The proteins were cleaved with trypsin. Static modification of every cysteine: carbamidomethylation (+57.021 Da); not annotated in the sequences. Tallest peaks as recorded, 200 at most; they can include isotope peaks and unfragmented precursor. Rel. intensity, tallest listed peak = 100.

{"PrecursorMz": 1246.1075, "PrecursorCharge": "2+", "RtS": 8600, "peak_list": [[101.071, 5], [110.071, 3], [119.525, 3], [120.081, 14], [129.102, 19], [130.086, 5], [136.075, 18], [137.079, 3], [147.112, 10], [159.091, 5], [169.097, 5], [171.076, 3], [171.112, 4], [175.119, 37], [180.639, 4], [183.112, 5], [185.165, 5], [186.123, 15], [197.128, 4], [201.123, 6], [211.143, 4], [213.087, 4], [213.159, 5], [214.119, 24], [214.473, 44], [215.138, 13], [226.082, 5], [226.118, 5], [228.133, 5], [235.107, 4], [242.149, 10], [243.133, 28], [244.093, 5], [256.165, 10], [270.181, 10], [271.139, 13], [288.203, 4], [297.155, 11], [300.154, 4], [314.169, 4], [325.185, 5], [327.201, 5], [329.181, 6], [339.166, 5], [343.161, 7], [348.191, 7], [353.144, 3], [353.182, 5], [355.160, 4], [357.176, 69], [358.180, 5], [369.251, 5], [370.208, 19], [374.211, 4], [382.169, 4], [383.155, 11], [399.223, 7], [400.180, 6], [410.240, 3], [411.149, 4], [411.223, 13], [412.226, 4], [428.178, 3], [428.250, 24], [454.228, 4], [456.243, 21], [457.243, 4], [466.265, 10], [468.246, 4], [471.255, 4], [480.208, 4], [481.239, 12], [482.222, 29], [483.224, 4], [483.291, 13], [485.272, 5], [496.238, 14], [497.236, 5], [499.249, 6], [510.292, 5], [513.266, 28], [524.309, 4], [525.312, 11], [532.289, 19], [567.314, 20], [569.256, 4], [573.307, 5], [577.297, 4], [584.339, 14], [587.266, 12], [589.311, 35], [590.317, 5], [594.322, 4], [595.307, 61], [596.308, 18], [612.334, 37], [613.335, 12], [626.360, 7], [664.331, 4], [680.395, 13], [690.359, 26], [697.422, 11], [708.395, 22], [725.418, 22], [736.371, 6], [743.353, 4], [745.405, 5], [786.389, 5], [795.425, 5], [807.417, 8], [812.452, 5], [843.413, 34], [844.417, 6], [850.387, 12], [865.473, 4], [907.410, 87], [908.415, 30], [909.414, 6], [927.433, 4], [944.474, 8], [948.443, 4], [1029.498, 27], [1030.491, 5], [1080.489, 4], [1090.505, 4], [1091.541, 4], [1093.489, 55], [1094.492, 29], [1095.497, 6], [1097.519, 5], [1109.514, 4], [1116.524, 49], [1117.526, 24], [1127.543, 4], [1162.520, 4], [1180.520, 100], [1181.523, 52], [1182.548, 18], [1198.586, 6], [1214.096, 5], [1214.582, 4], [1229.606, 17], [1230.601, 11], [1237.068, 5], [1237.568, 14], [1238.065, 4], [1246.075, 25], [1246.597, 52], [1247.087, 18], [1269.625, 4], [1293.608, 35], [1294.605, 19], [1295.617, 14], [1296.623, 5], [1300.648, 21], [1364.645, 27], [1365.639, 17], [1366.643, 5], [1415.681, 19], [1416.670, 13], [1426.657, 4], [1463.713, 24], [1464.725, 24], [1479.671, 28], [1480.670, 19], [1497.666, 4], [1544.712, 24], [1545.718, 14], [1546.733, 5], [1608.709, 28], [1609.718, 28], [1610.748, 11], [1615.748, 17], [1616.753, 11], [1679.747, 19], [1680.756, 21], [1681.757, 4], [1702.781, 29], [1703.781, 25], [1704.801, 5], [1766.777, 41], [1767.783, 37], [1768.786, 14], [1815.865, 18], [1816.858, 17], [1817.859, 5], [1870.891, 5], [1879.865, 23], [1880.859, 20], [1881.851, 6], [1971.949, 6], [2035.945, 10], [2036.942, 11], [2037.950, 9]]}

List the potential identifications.
#1 LENVGVLSAEDALSWGCTGPM(+15.99)LR (99%)

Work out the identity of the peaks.
159.091 = W immonium; 175.119 = y1; 183.112 = internal LS-H2O; 185.165 = internal VL-CO; 186.123 = internal NV-CO; 201.123 = internal LS; 213.159 = internal VL; 214.119 = internal NV; 215.138 = a2; 226.082 = internal EN-H2O; 243.133 = b2; 244.093 = internal EN; 256.165 = internal VGV; 270.181 = internal GVL; 271.139 = internal NVG; 288.203 = y2; 300.154 = internal DAL; 329.181 = a3; 339.166 = b3-H2O; 343.161 = internal ENV; 357.176 = b3; 358.180 = internal PM(+15.99)L; 369.251 = internal VGVL; 370.208 = internal NVGV; 400.180 = internal ENVG; 428.250 = a4; 456.243 = b4; 457.243 = b4 13C; 485.272 = a5; 496.238 = b5-NH3; 513.266 = b5; 525.312 = y5-CH4SO; 532.289 = y4; 584.339 = a6; 589.311 = y5; 590.317 = y5 13C; 594.322 = b6-H2O; 595.307 = b6-NH3; 596.308 = b6-NH3 13C; 612.334 = b6; 613.335 = b6 13C; 626.360 = y6-CH4SO; 690.359 = y6; 697.422 = a7; 708.395 = b7-NH3; 725.418 = b7; 786.389 = y7-CH4SO; 795.425 = b8-NH3; 812.452 = b8; 843.413 = y8-CH4SO; 844.417 = y8-CH4SO 13C; 850.387 = y7; 865.473 = b9-H2O; 907.410 = y8; 908.415 = y8 13C; 909.414 = y8 13C2; 1029.498 = y9-CH4SO; 1093.489 = y9; 1094.492 = y9 13C; 1095.497 = y9 13C2; 1116.524 = y21-NH3++; 1162.520 = y10-H2O; 1180.520 = y10; 1181.523 = y10 13C; 1198.586 = b12; 1214.096 = prec-CH4SO++; 1229.606 = y11-CH4SO; 1230.601 = y11-CH4SO 13C; 1293.608 = y11; 1294.605 = y11 13C; 1295.617 = y11 13C2; 1296.623 = y11 13C3; 1300.648 = y12-CH4SO; 1364.645 = y12; 1365.639 = y12 13C; 1366.643 = y12 13C2; 1479.671 = y13; 1480.670 = y13 13C; 1544.712 = y14-CH4SO; 1545.718 = y14-CH4SO 13C; 1546.733 = y14-CH4SO 13C2; 1608.709 = y14; 1609.718 = y14 13C; 1615.748 = y15-CH4SO; 1616.753 = y15-CH4SO 13C; 1679.747 = y15; 1680.756 = y15 13C; 1681.757 = y15 13C2; 1702.781 = y16-CH4SO; 1703.781 = y16-CH4SO 13C; 1766.777 = y16; 1767.783 = y16 13C; 1768.786 = y16 13C2; 1815.865 = y17-CH4SO; 1816.858 = y17-CH4SO 13C; 1817.859 = y17-CH4SO 13C2; 1879.865 = y17; 1880.859 = y17 13C; 1881.851 = y17 13C2; 1971.949 = y19-CH4SO; 2035.945 = y19; 2036.942 = y19 13C; 2037.950 = y19 13C2

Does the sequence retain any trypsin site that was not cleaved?
No missed sites.

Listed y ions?
y1, y2, y4, y5, y6, y7, y8, y9, y10, y11, y12, y13, y14, y15, y16, y17 and y19.